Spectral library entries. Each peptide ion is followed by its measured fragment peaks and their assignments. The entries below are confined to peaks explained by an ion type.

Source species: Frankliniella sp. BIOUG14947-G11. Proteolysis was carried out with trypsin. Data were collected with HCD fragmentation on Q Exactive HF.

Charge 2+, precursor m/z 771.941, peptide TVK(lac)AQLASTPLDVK
129.102 Th, 22 (y1-H2O)
147.113 Th, 10 (y1)
173.128 Th, 100 (a2)
244.165 Th, 14 (internal-K(lac)A-CO)
246.181 Th, 18 (y2)
272.160 Th, 27 (internal-K(lac)A)
326.171 Th, 12 (internal-PLD)
399.223 Th, 12 (internal-STPL)
400.218 Th, 22 (internal-K(lac)AQ)
401.239 Th, 48 (b3)
425.239 Th, 10 (internal-PLDV)
472.276 Th, 14 (b4)
513.302 Th, 12 (internal-K(lac)AQL)
571.344 Th, 57 (y5)
672.385 Th, 13 (y6)
759.424 Th, 34 (y7)
830.461 Th, 60 (y8)
943.545 Th, 52 (y9)
1054.576 Th, 21 (y10-NH3)
1071.605 Th, 32 (y10)
1142.640 Th, 66 (y11)
1342.757 Th, 18 (y12)
Assignment confidence: 0.90

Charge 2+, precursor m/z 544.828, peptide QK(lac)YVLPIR
136.076 Th, 4 (Y immonium)
175.119 Th, 12 (y1)
235.144 Th, 4 (internal-YV-CO)
263.139 Th, 2 (internal-YV)
301.186 Th, 2 (a2)
311.171 Th, 5 (b2-H2O)
312.154 Th, 37 (b2-NH3)
329.181 Th, 9 (b2)
368.228 Th, 5 (y3-NH3)
385.255 Th, 41 (y3)
474.233 Th, 3 (b3-H2O)
475.218 Th, 26 (b3-NH3)
492.243 Th, 4 (b3)
498.338 Th, 32 (y4)
535.821 Th, 100 (parent-H2O 2+)
574.283 Th, 6 (b4-NH3)
597.408 Th, 28 (y5)
686.384 Th, 4 (b5-H2O)
704.395 Th, 1 (b5)
760.470 Th, 64 (y6)
960.583 Th, 4 (y7)
Assignment confidence: 0.90

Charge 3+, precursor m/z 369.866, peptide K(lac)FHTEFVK
110.072 Th, 77 (H immonium)
120.081 Th, 100 (F immonium)
129.102 Th, 88 (y1-H2O)
130.086 Th, 81 (y1-NH3)
147.112 Th, 78 (y1)
243.129 Th, 18 (b3 2+)
246.181 Th, 21 (y2)
320.196 Th, 21 (a2)
358.171 Th, 17 (b5 2+)
363.863 Th, 45 (parent-H2O 3+)
371.697 Th, 32 (y6-H2O 2+)
378.166 Th, 20 (internal-TEF)
380.701 Th, 39 (y6 2+)
393.249 Th, 22 (y3)
445.232 Th, 48 (y7-H2O 2+)
454.236 Th, 35 (y7 2+)
485.250 Th, 22 (b3)
522.290 Th, 20 (y4)
623.338 Th, 36 (y5)
697.329 Th, 19 (b5-H2O)
715.339 Th, 28 (b5)
844.400 Th, 22 (b6-H2O)
862.403 Th, 23 (b6)
Assignment confidence: 0.90